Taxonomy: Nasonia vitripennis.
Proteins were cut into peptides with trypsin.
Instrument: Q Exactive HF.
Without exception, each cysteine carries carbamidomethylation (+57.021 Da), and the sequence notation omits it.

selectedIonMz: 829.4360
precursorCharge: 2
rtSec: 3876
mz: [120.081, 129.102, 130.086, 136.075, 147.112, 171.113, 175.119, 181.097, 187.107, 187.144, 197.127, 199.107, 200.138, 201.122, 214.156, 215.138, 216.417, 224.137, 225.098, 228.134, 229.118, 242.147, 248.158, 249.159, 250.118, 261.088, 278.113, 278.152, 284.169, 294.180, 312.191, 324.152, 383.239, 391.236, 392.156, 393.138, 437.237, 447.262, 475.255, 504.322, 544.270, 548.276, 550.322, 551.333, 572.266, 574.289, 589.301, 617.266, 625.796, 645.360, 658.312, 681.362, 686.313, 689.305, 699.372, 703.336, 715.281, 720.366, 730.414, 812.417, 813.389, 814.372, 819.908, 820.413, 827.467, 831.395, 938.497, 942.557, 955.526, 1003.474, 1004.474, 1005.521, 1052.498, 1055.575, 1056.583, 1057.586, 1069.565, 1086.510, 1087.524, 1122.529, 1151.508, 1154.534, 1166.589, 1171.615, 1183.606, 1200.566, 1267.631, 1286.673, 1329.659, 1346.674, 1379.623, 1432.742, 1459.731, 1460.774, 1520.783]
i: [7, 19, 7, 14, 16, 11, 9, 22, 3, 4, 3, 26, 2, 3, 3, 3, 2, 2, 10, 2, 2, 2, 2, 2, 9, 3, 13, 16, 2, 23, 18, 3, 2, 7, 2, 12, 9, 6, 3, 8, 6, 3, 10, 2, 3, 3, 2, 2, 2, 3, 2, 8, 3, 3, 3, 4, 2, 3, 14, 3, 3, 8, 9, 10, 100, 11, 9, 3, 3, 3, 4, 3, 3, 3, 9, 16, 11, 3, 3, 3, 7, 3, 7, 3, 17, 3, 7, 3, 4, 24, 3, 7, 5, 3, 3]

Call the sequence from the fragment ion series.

For the precursor at m/z 829.4360 in charge state 2+, the neutral mass is 1656.857 Da.

We read the y series from the C-terminus, starting from water plus a proton (19.018):
y1 147.112: +128.094 = K
y2 278.152: +131.040 = M
y3 391.236: +113.084 = L/I
y4 504.322: +113.086 = L/I
y6 730.414: +226.092 = perhaps E + P (order unknown)
y7 827.467: +97.053 = P
y8 955.526: +128.059 = Q
y9 1069.565: +114.039 = N
y10 1183.606: +114.041 = N
y11 1346.674: +163.068 = Y
The whole peptide (MH+) lies 311.19 above the last y ion, matching an open gap

b ladder from the N-terminus, baseline proton = 1.007:
b2 199.107: +198.100 = perhaps P + T (order unknown)
b3 312.191: +113.084 = L/I
b4 475.255: +163.064 = Y
b5 589.301: +114.046 = N
b6 703.336: +114.035 = N
b7 831.395: +128.059 = Q
b 1154.534: +323.139 = perhaps H + W (order unknown)
b 1267.631: +113.097 = L/I
From: last b ion; to: whole peptide (MH+ - H2O); difference: 372.22 = an open gap

Putting the steps together: <gap 198.100>LYNNQP<gap 226.092>LLMK. This is not a full sequence. Any L could be I.

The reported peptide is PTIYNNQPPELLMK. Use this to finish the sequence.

The gap of 198.100 is PT, calculated 198.100.
The gap of 226.092 is PE, calculated 226.095.
The peptide's calculated mass is 1656.855 Da.

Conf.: confident, 99%
Fragment ions: {"y1": 147.112, "y2": 278.152, "y3": 391.236, "y4": 504.322, "y6": 730.414, "y7": 827.467, "y8": 955.526, "y9": 1069.565, "y10": 1183.606, "y11": 1346.674, "b2": 199.107, "b3": 312.191, "b4": 475.255, "b5": 589.301, "b6": 703.336, "b7": 831.395, "b10": 1154.534, "b11": 1267.631, "y1-H2O": 129.102, "y1-NH3": 130.086, "y8-NH3": 938.497, "y10-NH3": 1166.589, "y11-NH3": 1329.659, "b2-H2O": 181.097, "b3-H2O": 294.180, "b5-NH3": 572.266, "b6-NH3": 686.313, "b7-H2O": 813.389, "b7-NH3": 814.372, "a2": 171.113, "a4": 447.262, "int(TI-CO)": 187.144, "int(TI-H2O)": 197.127, "int(TI)": 215.138, "int(YN-CO)": 250.118, "int(YN)": 278.113, "int(PPE)": 324.152, "int(YNN)": 392.156, "int(PPEL)": 437.237, "int(PPELL)": 550.322, "int(PPELLM)": 681.362, "imm(Y)": 136.075}